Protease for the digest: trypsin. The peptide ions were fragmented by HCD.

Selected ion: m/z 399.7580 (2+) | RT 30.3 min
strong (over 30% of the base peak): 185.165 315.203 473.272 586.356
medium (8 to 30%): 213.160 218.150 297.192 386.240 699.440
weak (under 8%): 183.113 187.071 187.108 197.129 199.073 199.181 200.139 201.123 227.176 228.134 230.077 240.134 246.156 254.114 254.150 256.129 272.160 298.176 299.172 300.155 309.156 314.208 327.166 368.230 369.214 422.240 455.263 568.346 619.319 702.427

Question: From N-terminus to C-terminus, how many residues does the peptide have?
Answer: Residue count: 8.

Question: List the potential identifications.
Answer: VIISAPAK [0.99]

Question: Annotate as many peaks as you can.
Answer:
- a2, 185.165
- II-CO internal, 199.181
- y2-H2O, 200.139
- y2-NH3, 201.123
- b2, 213.160
- y2, 218.150
- II internal, 227.176
- y5-H2O 2+, 228.134
- APA internal, 240.134
- ISA-H2O internal, 254.150
- SAP internal, 256.129
- ISA internal, 272.160
- y3-H2O, 297.192
- y3-NH3, 298.176
- IIS internal, 314.208
- y3, 315.203
- SAPA internal, 327.166
- y4-H2O, 368.230
- y4-NH3, 369.214
- y4, 386.240
- y5-H2O, 455.263
- y5, 473.272
- y6-H2O, 568.346
- y6, 586.356
- y7, 699.440

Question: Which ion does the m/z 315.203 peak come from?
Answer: The peak at m/z 315.203 is y3: the last 3 residues (PAK), charge 1+.